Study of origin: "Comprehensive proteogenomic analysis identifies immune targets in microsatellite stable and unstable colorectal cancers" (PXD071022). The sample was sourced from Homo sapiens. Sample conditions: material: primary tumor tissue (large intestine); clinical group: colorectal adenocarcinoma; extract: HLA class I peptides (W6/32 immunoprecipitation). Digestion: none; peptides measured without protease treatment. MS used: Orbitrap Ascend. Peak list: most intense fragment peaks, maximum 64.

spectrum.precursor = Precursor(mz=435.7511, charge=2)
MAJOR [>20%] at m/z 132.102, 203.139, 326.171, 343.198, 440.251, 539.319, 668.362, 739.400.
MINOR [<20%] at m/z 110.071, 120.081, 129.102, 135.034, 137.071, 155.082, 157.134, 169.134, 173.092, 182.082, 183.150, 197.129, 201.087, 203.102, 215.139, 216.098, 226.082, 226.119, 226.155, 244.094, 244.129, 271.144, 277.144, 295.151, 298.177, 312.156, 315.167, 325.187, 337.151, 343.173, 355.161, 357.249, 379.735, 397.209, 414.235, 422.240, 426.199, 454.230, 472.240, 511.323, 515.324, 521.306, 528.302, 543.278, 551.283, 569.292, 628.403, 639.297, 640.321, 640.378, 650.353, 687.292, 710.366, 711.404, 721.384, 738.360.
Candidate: KDVPVEAL (very high, 99%)
PTMs: none; Explained intensity: 71%; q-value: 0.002; Species: Homo sapiens
Labelled peaks: 132.102 is y_1, 203.139 is y_2, 528.302 is y_5, 244.129 is b_2, 343.198 is b_3, 440.251 is b_4, 539.319 is b_5, 668.362 is b_6, 739.400 is b_7, 226.119 is b_2-H2O, 325.187 is b_3-H2O, 326.171 is b_3-NH3, 422.240 is b_4-H2O, 521.306 is b_5-H2O, 650.353 is b_6-H2O, 721.384 is b_7-H2O, 511.323 is a_5, 711.404 is a_7, 169.134 is VP-CO internal, 173.092 is EA-CO internal, 197.129 is VP internal, 201.087 is EA internal, 312.156 is DVP internal, 397.209 is PVEA internal